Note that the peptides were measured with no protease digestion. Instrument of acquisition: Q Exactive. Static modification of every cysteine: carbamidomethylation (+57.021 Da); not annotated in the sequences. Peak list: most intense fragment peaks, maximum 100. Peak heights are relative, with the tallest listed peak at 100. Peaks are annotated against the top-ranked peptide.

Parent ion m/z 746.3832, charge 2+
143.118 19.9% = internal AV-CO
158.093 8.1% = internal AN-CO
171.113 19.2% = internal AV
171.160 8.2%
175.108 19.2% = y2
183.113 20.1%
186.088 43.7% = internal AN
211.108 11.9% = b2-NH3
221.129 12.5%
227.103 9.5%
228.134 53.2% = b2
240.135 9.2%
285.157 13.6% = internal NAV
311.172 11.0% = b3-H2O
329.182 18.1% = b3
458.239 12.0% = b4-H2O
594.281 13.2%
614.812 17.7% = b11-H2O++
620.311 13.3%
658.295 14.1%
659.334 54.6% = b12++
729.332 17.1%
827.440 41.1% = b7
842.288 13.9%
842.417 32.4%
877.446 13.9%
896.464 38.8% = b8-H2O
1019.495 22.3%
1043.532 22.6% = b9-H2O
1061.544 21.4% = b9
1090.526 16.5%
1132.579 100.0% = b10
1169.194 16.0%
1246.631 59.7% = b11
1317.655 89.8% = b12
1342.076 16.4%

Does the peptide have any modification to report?
No, there is none to report.

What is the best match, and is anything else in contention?
LNTFLHTSFANAVG
Probability correct: 0.99

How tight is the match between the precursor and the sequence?
Calc. m/z 746.3832, error 0.0 ppm.